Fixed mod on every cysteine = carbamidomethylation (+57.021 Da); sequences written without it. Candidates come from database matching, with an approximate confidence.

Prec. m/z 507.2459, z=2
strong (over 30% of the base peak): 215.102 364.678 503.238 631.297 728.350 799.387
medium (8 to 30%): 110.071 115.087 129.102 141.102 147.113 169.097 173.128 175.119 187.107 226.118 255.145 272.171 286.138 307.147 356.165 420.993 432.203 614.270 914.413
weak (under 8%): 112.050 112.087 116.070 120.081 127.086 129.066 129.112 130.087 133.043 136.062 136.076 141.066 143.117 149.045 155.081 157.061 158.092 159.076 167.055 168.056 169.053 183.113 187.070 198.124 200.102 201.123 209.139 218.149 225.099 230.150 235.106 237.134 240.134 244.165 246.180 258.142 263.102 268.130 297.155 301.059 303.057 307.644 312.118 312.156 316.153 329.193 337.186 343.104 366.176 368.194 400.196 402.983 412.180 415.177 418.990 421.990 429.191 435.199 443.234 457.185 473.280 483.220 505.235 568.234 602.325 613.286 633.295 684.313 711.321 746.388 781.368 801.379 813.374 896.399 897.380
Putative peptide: VDAPQACPR (0.99)
Modifications: only the fixed ones
Calculated mass: 1012.4760 Da
Backbone bonds with an ion: 8 of 8
Interpreted peaks:
immonium R-NH3 112.087
immonium R 129.112
immonium C(cam) 133.043
int AP-CO 141.102
y1-NH3 158.092
int DA-CO 159.076
int AP 169.097
y1 175.119
int DA 187.070
a2 187.107
int PQ-CO 198.124
int QA 200.102
b2 215.102
int PQ 226.118
y2-NH3 255.145
a3 258.142
b3-H2O 268.130
y2 272.171
b3 286.138
int APQ 297.155
y5(2+) 316.153
y6-NH3(2+) 356.165
y6(2+) 364.678
int APQA 368.194
y7(2+) 400.196
int DAPQ 412.180
y3-NH3 415.177
y3 432.203
int PQAC 457.185
y4 503.238
y5-NH3 614.270
y5 631.297
y6-NH3 711.321
y6 728.350
y7 799.387
y8-H2O 896.399
y8-NH3 897.380
y8 914.413

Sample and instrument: Proteolysis: trypsin. Mass spectrometer: Q Exactive. Fragmentation method: HCD.